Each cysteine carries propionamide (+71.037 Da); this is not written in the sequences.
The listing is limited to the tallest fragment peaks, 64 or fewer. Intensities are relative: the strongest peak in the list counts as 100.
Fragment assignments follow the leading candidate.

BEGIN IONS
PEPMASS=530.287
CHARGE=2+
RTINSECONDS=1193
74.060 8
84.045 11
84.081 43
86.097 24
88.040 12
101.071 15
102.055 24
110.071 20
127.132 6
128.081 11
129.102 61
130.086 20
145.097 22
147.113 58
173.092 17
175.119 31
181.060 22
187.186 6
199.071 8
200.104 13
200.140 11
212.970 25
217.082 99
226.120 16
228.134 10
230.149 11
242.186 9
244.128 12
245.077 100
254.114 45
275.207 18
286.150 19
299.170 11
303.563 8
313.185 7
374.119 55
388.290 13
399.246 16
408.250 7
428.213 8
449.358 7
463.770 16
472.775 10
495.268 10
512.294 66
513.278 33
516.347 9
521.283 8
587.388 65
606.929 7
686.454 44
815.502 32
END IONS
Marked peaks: 147.113 -> y1; 275.207 -> y2; 388.290 -> y3; 516.347 -> y4; 587.388 -> y5; 686.454 -> y6; 815.502 -> y7; 408.250 -> y7^2; 472.775 -> y8^2; 245.077 -> b2; 374.119 -> b3; 129.102 -> y1-H2O; 130.086 -> y1-NH3; 399.246 -> y7-H2O^2; 463.770 -> y8-H2O^2; 88.040 -> a1; 217.082 -> a2; 521.283 -> prec-H2O^2; 200.104 -> AQ internal; 242.186 -> LK internal; 299.170 -> VAQ internal; 313.185 -> AQL internal; 428.213 -> EVAQ internal; 84.045 -> imm(E-H2O); 84.081 -> imm(K-NH3); 86.097 -> imm(L/I); 101.071 -> imm(Q); 102.055 -> imm(E)
Candidate: DEEVAQLKK - 0.99
PTMs: none
Elemental formula: C45H78N12O17
Bond coverage: 8 of 8
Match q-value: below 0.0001
Observed mass: 1058.559 Da
Stretches of unproven order: none

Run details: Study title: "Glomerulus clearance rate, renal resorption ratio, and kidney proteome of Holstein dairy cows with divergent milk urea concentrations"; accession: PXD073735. The sample derives from Bos taurus. Digestion: trypsin. Data acquired on Q Exactive HF.